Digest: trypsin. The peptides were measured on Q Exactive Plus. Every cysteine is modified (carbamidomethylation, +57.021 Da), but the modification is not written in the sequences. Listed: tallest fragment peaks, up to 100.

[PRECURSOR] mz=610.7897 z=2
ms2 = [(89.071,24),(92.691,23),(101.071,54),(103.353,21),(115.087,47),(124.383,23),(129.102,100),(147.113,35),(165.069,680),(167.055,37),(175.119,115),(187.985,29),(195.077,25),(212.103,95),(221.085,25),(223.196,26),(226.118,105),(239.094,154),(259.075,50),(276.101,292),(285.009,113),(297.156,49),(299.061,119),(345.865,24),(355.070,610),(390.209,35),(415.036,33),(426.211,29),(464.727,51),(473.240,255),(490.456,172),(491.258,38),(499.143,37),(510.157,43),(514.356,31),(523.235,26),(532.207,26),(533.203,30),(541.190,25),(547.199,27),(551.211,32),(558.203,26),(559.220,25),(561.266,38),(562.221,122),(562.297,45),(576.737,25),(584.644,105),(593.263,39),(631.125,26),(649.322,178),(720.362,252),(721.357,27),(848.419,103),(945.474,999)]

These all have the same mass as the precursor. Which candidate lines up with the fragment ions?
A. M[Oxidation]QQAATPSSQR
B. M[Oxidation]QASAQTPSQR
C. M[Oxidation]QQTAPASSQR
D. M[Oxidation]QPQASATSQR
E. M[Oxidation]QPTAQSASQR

The answer is M[Oxidation]QPQASATSQR, option D.

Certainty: confident
Ion assignments: 101.071 imm Q; 175.119 y1+; 212.103 b2-CH4SO+; 226.118 int(QP); 259.075 b2-NH3+; 276.101 b2+; 297.156 int(PQA); 390.209 y3+; 464.727 y9-NH3++; 473.240 y9++; 491.258 y4+; 562.297 y5+; 649.322 y6+; 720.362 y7+; 848.419 y8+; 945.474 y9+